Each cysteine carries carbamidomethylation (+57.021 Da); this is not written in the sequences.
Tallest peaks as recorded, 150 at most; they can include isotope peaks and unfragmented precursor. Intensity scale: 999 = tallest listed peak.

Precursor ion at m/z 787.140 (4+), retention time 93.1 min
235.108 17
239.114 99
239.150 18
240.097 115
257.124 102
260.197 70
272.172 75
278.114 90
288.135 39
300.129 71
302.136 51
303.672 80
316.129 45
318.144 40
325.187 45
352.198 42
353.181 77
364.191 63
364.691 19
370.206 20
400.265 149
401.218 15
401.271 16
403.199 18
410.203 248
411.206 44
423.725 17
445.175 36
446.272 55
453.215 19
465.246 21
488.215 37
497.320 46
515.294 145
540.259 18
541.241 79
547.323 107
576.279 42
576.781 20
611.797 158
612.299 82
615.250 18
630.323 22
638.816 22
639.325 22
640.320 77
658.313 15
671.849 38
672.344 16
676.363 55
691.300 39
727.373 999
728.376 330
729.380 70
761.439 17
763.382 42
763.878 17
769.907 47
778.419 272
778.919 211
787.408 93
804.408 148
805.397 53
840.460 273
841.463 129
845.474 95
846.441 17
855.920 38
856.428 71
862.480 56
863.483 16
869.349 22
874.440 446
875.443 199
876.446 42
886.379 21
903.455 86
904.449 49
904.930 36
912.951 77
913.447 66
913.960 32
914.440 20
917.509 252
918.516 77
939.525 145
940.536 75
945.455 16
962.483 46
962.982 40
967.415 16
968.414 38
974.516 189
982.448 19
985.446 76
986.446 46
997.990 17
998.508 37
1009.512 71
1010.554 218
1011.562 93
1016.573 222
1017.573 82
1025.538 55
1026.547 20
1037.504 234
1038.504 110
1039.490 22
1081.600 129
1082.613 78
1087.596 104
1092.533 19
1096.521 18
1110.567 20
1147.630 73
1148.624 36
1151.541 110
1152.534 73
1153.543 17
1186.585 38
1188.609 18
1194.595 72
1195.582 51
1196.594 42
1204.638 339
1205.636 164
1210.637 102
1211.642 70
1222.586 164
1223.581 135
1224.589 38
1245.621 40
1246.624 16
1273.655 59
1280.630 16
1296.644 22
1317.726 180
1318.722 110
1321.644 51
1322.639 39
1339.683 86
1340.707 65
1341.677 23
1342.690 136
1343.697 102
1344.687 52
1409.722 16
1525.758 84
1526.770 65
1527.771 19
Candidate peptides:
#1 VRLQDDFYNAVNGQWEEAAVIPDDKPR | 99%
PTMs: none; Calculated mass: 3144.5265 Da; Share of listed intensity explained: 50%; Cleavages seen: 19 of 26; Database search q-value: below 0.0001; Residues the ladder does not order: V1-Q4, G13-Q14, I21-P22, P26-R27
Ion assignments: 727.373 b6; 874.440 b7; 728.376 b6 isotope; 840.460 y7; 1037.504 b8; 1010.554 y9; 875.443 b7 isotope; 1222.586 b10; 611.797 b10++; 400.265 y3; 515.294 y4; 939.525 y8; 1223.581 b10 isotope; 841.463 y7 isotope; 1081.600 y10; 1038.504 b8 isotope; 1151.541 b9; 1210.637 y11; 1011.562 y9 isotope; 278.114 internal-YN; 1339.683 y12; 1525.758 y13; 612.299 b10++ isotope; 912.951 y16++; 940.536 y8 isotope; 272.172 y2; 1194.595 a10; 856.428 b7-H2O; 1009.512 a8; 300.129 internal-NGQ; 1211.642 y11 isotope; 729.380 b6 2nd isotope; 913.447 y16++ isotope; 1526.770 y13 isotope; 364.191 b6++; 1321.644 b11; 497.320 b4; 962.483 y17++; 316.129 internal-WE; 576.279 b9++; 763.382 y13++; 876.446 b7 2nd isotope; 962.982 y17++ isotope; 1322.639 b11 isotope; 288.135 internal-WE-CO; 855.920 y15++; 1224.589 b10 2nd isotope; 445.175 internal-WEE; 630.323 y5; 576.781 b9++ isotope; 1527.771 y13 2nd isotope; 364.691 b6++ isotope; 239.150 b2-NH3; 846.441 a7; 997.990 y18++; 763.878 y13++ isotope; 401.271 y3 isotope
Another precursor seems to contribute: QQIGMVLQETWLK [z=2] - 257.124 b2; 260.197 y2; 370.206 b3; 446.272 y3; 547.323 y4; 676.363 y5; 917.509 y7; 1016.573 y8; 1204.638 y10; 1317.726 y11

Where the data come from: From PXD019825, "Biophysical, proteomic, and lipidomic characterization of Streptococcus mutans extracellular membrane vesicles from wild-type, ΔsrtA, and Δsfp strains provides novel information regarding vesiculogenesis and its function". Biological source: Streptococcus mutans serotype C. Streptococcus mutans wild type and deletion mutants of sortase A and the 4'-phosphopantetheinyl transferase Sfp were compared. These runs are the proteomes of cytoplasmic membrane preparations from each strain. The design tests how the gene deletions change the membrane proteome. The sample: material: cytoplasmic membrane; medium: Terleckyj defined medium; genotype: wild type. Protein digestion was performed with trypsin. For these measurements the instrument was Q Exactive HF.